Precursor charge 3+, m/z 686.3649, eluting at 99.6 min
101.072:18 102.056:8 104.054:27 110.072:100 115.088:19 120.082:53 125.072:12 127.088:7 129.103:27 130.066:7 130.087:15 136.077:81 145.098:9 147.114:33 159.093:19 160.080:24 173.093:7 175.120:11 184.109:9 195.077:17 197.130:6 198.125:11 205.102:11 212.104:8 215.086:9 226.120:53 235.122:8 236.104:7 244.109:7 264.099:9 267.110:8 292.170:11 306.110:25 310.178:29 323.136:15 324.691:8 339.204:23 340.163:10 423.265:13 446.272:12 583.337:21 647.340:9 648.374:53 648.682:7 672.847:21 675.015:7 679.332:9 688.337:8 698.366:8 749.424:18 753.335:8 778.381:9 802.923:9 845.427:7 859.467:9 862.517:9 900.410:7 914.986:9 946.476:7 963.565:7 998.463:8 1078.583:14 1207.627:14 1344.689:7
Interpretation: NPQIFIHEDTLTPQLYK
Probability: 0.99
Runners-up: none close
PTMs: none | Elemental formula: C95H145N23O28 | Calculated mass: 2056.0629 Da | Share of listed intensity explained: 66% | Bonds covered: 12 of 16 | Source protein: Uncharacterized protein (CAALFM_C502410CA, A0A1D8PNG1) | Observed mass: 2056.073 Da | Residues whose order the peaks leave open: N1-P2, F5-I6, T10-L11, P13-Q14
Fragment matches:
Imm-Q	101.072
Imm-E	102.056
Imm-H	110.072
Imm-F	120.082
y1-H2O	129.103
y1-NH3	130.087
Imm-Y	136.077
y1	147.114
a2	184.109
b2-NH3	195.077
internal PQ-CO	198.125
b2	212.104
internal PQ	226.120
internal HE	267.110
y2-H2O	292.170
y2	310.178
b3-NH3	323.136
y5(2+)	324.691
internal PQI	339.204
b3	340.163
y3	423.265
y5	648.374
y11(2+)	672.847
y6	749.424
y13(2+)	802.923
y14(2+)	859.467
y15-NH3(2+)	914.986
y8	963.565
y9	1078.583
y10	1207.627
y11	1344.689

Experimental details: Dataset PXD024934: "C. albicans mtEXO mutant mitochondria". Biological source: Candida albicans. The study examines how loss of the main mitochondrial RNA-degrading complex (mtEXO) changes the mitochondrial proteome of Candida albicans. Proteins from mitochondria isolated from mutant and control strains were compared by LC-MS/MS. Sample details: material: isolated mitochondria; extract: FASP trypsin digest. Peptides were generated by digestion with trypsin. Peptides were fragmented with HCD and the spectra were recorded on LTQ Orbitrap Elite.